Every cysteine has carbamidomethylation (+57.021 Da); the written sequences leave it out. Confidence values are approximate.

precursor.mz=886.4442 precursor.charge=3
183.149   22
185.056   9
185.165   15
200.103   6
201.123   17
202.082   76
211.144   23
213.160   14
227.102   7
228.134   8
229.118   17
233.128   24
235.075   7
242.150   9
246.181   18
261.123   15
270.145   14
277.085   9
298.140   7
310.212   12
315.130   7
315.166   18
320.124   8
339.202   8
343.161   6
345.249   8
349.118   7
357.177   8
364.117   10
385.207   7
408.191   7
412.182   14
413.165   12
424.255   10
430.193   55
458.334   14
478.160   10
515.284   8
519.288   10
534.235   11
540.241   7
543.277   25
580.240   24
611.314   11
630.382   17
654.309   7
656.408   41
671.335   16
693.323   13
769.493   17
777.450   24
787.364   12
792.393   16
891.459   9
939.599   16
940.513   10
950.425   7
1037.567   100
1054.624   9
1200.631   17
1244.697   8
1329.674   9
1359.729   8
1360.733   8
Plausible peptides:
1. SNIDIQPIVNSM(ox)EYPYFGDLVVK, near certain
Molecular formula: C121H185N27O38S | Precursor error: +0.5 ppm | Share of listed intensity explained: 79% | Cleavages seen: 14 of 22 | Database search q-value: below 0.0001 | From protein: Transport protein, extracellular solute-binding protein (VSAL_I0095, B6EP54) | Residues: 495-517 | Taxon: Aliivibrio salmonicida | Residues the ladder does not order: S1-N2, P7-M12, G18-D19, V22-K23
Assignments: {"internal-PI-28": 183.149, "b2-17": 185.056, "internal-IV-28": 185.165, "internal-ID-28": 201.123, "b2": 202.082, "internal-PI": 211.144, "internal-IV": 213.160, "internal-NI": 228.134, "internal-ID": 229.118, "internal-YP-28": 233.128, "internal-SM(ox)": 235.075, "internal-IQ": 242.150, "y2": 246.181, "internal-YP": 261.123, "internal-M(ox)E": 277.085, "b3-17": 298.140, "internal-PIV": 310.212, "b3": 315.166, "internal-FGD": 320.124, "internal-IQP": 339.202, "internal-NID": 343.161, "y3": 345.249, "internal-NSM(ox)": 349.118, "internal-DIQ": 357.177, "internal-SM(ox)E": 364.117, "internal-GDLV": 385.207, "internal-PYF": 408.191, "b4-18": 412.182, "b4-17": 413.165, "internal-PIVN": 424.255, "b4": 430.193, "y4": 458.334, "internal-NSM(ox)E": 478.160, "a5": 515.284, "y9(2+)": 519.288, "b5": 543.277, "internal-PYFGD": 580.240, "y6": 630.382, "b6-17": 654.309, "b6": 671.335, "internal-PYFGDL": 693.323, "y7": 777.450, "y8": 940.513, "y9": 1037.567, "y10": 1200.631, "y11": 1329.674}

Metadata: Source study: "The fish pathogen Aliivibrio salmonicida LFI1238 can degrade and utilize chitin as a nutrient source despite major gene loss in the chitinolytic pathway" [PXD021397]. The sample derives from Aliivibrio salmonicida LFI1238. The sample: strain: LFI1238; medium: minimal medium with 1% beta-chitin as sole carbon source; time: mid-exponential phase. Digest: trypsin. Precursors were fragmented using HCD; instrument: Q Exactive.